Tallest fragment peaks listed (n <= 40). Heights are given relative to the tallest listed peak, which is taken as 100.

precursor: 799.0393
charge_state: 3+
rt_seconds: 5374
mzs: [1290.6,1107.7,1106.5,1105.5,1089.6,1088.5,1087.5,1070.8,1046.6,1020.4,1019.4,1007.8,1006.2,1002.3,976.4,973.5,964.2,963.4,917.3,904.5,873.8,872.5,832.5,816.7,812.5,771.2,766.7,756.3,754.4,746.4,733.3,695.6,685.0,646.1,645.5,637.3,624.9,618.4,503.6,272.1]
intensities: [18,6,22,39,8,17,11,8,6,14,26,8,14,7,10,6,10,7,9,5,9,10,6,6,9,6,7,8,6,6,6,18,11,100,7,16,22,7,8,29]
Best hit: GVVDVTNSYAVPFEEDDK(+43.01)DPR [0.40]
Observed mass: 2394.096 Da
Marked peaks:
  272.1 y2+
  917.3 y7+
  1046.6 y8+
  1290.6 y10+
  646.1 y10++
  695.6 y11++
  812.5 y13++
  963.4 y16++
  1070.8 y18++
  685.0 b7+
  1006.2 b10+
  503.6 b10++
  1105.5 b11+
  771.2 y6-NH3+
  754.4 b8-H2O+
  1087.5 b11-H2O+
  1088.5 b11-NH3+
  1089.6 b11-NH3+ isotope
  1106.5 b11+ isotope

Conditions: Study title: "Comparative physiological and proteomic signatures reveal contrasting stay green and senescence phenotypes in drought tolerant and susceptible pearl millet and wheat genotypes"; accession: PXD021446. Species listed for the study: Triticum aestivum and [Pennisetum] glaucum subsp. monodii. The sample: extract: total protein, SDS-PAGE pre-fractionated, in-gel tryptic digest. Protease: trypsin. The fragmentation method was CID, and the measurements were made on LTQ Orbitrap Elite. The fragment scans are low resolution (about ±0.5 m/z).